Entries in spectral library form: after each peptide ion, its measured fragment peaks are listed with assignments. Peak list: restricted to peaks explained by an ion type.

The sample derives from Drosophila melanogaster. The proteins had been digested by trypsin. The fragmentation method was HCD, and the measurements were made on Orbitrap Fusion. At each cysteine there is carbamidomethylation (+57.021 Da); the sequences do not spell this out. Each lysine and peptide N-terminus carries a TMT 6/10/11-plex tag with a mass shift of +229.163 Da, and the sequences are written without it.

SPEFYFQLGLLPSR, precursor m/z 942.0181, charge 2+
(112.087 m/z, 7) "imm(R-NH3)"
(120.081 m/z, 40) "imm(F)"
(136.076 m/z, 24) "imm(Y)"
(158.092 m/z, 8) "y1-NH3"
(175.119 m/z, 45) "y1"
(230.169 m/z, 100) "cleaved tag"
(289.207 m/z, 23) "a1"
(299.171 m/z, 18) "int(QLG)"
(317.201 m/z, 44) "b1"
(342.177 m/z, 21) "y3-NH3"
(359.204 m/z, 24) "y3"
(374.170 m/z, 9) "int(PEF)"
(515.302 m/z, 9) "a3"
(537.233 m/z, 11) "int(PEFY)"
(543.298 m/z, 8) "b3"
(642.393 m/z, 12) "y6"
(662.371 m/z, 10) "a4"
(690.366 m/z, 23) "b4"
(755.475 m/z, 14) "y7"
(853.426 m/z, 27) "b5"
(883.534 m/z, 10) "y8"
(1000.496 m/z, 15) "b6"
(1030.603 m/z, 16) "y9"
(1128.552 m/z, 11) "b7"
(1193.662 m/z, 18) "y10"
(1298.664 m/z, 18) "b9"
(1340.734 m/z, 23) "y11"
(1566.825 m/z, 59) "y13"
Posterior probability: 99%

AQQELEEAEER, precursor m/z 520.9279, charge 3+
(112.087 m/z, 8) "imm(R-NH3)"
(158.092 m/z, 23) "y1-NH3"
(173.092 m/z, 9) "int(EA-CO)"
(175.119 m/z, 75) "y1"
(183.076 m/z, 5) "int(EA-H2O)"
(201.087 m/z, 20) "int(EA)"
(215.137 m/z, 24) "int(EL-CO)"
(230.169 m/z, 33) "cleaved tag"
(231.097 m/z, 7) "int(EE-CO)"
(241.082 m/z, 35) "int(EE-H2O)"
(243.134 m/z, 13) "int(EL)"
(259.092 m/z, 17) "int(EE)"
(273.211 m/z, 13) "a1"
(286.151 m/z, 4) "y2-H2O"
(287.135 m/z, 19) "y2-NH3"
(301.206 m/z, 63) "b1"
(304.161 m/z, 60) "y2"
(312.118 m/z, 8) "int(EEA-H2O)"
(330.129 m/z, 9) "int(EEA)"
(401.271 m/z, 13) "a2"
(412.239 m/z, 15) "b2-NH3"
(415.194 m/z, 7) "y3-H2O"
(429.266 m/z, 100) "b2"
(433.204 m/z, 16) "y3"
(487.215 m/z, 4) "y4-NH3"
(504.241 m/z, 40) "y4"
(529.330 m/z, 26) "a3"
(540.299 m/z, 6) "b3-NH3"
(557.324 m/z, 82) "b3"
(615.273 m/z, 13) "y5-H2O"
(633.283 m/z, 50) "y5"
(658.372 m/z, 39) "a4"
(669.339 m/z, 11) "b4-NH3"
(686.367 m/z, 99) "b4"
(744.315 m/z, 19) "y6-H2O"
(745.304 m/z, 4) "y6-NH3"
(762.326 m/z, 65) "y6"
(771.456 m/z, 3) "a5"
(799.451 m/z, 10) "b5"
(875.410 m/z, 25) "y7"
(928.494 m/z, 4) "b6"
(1004.452 m/z, 4) "y8"
Posterior probability: 99%

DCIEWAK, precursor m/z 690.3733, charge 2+
(133.043 m/z, 3) "imm(C(cam))"
(159.091 m/z, 5) "imm(W)"
(230.170 m/z, 100) "cleaved tag"
(345.196 m/z, 27) "b1"
(376.275 m/z, 40) "y1"
(403.162 m/z, 2) "int(CIE)"
(447.312 m/z, 26) "y2"
(477.232 m/z, 15) "a2"
(505.227 m/z, 31) "b2"
(590.316 m/z, 20) "a3"
(618.311 m/z, 13) "b3"
(633.391 m/z, 17) "y3"
(681.865 m/z, 4) "precursor-NH3(2+)"
(719.357 m/z, 9) "a4"
(747.354 m/z, 39) "b4"
(762.433 m/z, 13) "y4"
(875.514 m/z, 3) "y5"
(905.437 m/z, 6) "a5"
(933.433 m/z, 10) "b5"
(1004.463 m/z, 5) "b6"
(1035.543 m/z, 3) "y6"
Posterior probability: 99%

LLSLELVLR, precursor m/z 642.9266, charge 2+
(175.119 m/z, 100) "y1"
(230.170 m/z, 67) "cleaved tag"
(315.259 m/z, 26) "a1"
(343.255 m/z, 45) "b1"
(456.337 m/z, 25) "b2"
(500.354 m/z, 17) "y4"
(543.370 m/z, 26) "b3"
(656.457 m/z, 44) "b4"
(785.497 m/z, 60) "b5"
(898.586 m/z, 53) "b6"
(942.595 m/z, 32) "y8"
Posterior probability: 99%